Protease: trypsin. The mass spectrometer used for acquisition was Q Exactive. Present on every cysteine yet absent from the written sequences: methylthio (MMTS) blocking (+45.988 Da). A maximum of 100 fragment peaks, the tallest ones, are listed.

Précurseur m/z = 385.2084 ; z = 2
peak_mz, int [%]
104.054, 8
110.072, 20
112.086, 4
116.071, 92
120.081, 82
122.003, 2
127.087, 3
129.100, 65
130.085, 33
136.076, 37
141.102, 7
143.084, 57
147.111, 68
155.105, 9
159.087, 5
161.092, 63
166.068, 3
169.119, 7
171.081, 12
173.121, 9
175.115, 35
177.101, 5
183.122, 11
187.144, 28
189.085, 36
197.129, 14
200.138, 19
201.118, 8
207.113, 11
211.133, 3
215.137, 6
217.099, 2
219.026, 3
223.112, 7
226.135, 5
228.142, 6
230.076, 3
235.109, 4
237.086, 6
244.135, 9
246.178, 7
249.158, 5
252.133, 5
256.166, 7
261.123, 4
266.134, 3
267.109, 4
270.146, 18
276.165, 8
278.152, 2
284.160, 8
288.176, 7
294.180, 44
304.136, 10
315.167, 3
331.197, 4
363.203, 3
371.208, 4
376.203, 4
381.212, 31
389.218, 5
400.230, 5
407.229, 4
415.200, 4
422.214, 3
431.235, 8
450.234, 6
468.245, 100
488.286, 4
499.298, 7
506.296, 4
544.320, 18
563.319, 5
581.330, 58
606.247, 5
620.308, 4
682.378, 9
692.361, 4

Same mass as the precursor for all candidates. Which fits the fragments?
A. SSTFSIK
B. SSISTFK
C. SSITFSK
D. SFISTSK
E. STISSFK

Pick E, STISSFK. Count the b and y ions that match: 2 for A, 3 for B, 3 for C, 3 for D and 7 for E.

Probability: 0.99
Peak labels: 120.081 is Imm-F; 130.085 is y1-NH3; 147.111 is y1; 161.092 is a2; 187.144 is int. TI-CO; 189.085 is b2; 197.129 is int. TI-H2O; 207.113 is int. SF-CO; 215.137 is int. TI; 235.109 is int. SF; 284.160 is b3-H2O; 294.180 is y2; 363.203 is y3-H2O; 376.203 is prec-H2O^2; 381.212 is y3; 450.234 is y4-H2O; 468.245 is y4; 563.319 is y5-H2O; 581.330 is y5; 682.378 is y6